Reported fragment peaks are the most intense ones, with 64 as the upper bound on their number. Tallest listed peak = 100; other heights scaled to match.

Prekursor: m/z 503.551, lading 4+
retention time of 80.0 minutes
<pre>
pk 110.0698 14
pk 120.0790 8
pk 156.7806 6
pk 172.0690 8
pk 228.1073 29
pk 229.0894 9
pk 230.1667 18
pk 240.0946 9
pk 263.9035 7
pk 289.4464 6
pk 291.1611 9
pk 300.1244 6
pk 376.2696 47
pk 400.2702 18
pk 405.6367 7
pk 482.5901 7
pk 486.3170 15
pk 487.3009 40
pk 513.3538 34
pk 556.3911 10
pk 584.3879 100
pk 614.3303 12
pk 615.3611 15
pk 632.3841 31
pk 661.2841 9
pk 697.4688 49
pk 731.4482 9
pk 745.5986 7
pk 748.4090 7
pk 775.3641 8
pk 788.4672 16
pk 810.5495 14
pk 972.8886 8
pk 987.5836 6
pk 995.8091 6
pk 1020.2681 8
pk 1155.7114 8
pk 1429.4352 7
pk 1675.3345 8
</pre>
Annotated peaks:
* 172.0690 = NG internal
* 229.0894 = NGG internal
* 230.1667 = intact tag
* 300.1244 = GGNA internal
* 376.2696 = y1+
* 400.2702 = b2+
* 486.3170 = y2-H2O+
* 487.3009 = y2-NH3+
* 513.3538 = b3+
* 556.3911 = a4+
* 584.3879 = b4+
* 615.3611 = y3-NH3+
* 632.3841 = y3+
* 697.4688 = b5+
* 731.4482 = y4+
* 788.4672 = y5+
* 810.5495 = b6+
Rank 1: [TMT6plex]-LGIAILNGGNAGVQQK[TMT6plex]
Reliability: secure
Mods: a TMT 6/10/11-plex tag on the N-terminus and a TMT 6/10/11-plex tag on K16
Formula: C83[13C]8H157N23[15N]2O25
Matched intensity: 69%
Bonds covered: 9 of 15
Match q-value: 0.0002
Protein match: Ryanodine receptor 3 (Ryr3, A2AGL3)
Position in protein: 3644-3659
Precursor neutral mass: 2010.175 Da

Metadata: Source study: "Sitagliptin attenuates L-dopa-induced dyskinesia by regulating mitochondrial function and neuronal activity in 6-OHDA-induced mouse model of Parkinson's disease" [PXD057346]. The sample material stems from Mus musculus. The digestion used trypsin. Instrument used: Orbitrap Exploris 240. Fragmentation used: HCD.